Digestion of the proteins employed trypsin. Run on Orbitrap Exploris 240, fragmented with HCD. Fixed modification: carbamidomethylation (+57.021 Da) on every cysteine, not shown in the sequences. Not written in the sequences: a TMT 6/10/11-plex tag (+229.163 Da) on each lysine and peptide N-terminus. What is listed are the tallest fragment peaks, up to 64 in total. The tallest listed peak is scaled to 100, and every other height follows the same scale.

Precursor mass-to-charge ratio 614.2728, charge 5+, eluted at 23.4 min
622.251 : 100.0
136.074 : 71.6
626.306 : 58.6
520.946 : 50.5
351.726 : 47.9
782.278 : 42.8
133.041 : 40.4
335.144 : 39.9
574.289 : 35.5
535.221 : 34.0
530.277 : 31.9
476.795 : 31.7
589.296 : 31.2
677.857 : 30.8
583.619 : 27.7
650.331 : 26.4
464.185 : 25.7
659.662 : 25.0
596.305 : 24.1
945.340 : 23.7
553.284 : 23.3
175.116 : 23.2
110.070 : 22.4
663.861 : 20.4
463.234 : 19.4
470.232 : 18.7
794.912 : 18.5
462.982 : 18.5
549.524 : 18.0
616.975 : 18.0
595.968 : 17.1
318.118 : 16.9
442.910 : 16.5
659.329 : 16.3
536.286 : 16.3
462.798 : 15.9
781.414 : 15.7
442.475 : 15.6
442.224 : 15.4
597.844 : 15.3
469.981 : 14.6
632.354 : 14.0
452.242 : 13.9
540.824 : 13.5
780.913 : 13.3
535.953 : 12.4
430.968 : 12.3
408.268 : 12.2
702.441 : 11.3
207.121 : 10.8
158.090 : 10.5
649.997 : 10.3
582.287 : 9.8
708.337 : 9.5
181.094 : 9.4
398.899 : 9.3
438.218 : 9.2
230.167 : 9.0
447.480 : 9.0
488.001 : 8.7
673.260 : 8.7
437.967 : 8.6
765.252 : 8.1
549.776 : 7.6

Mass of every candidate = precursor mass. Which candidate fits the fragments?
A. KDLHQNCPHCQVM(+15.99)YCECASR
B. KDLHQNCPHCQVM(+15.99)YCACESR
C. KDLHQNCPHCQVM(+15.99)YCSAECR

Choice C (KDLHQNCPHCQVM(+15.99)YCSAECR). b and y ions matched to peaks: 19 for A, 19 for B and 22 for C.

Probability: 0.99
Fragment matches: {"175.116": "y1 +R", "335.144": "y2 +C", "464.185": "y3 +E", "535.221": "y4 +A", "622.251": "y5 +S", "782.278": "y6 +C", "945.340": "y7 +Y", "702.441": "b2 +KD", "351.726": "b2^2", "408.268": "b3^2 +L", "476.795": "b4^2 +H", "540.824": "b5^2 +Q", "597.844": "b6^2 +N", "398.899": "b6^3", "677.857": "b7^2 +C", "452.242": "b7^3", "794.912": "b9^2 +PH", "530.277": "b9^3", "583.619": "b10^3 +C", "626.306": "b11^3 +Q", "659.329": "b12^3 +V", "708.337": "b13^3 +M(+15.99)", "158.090": "y1-17", "318.118": "y2-17", "765.252": "y6-17", "110.070": "imm(H)", "133.041": "imm(C(cam))", "136.074": "imm(Y)", "230.167": "intact tag", "659.662": "b12^3 13C"}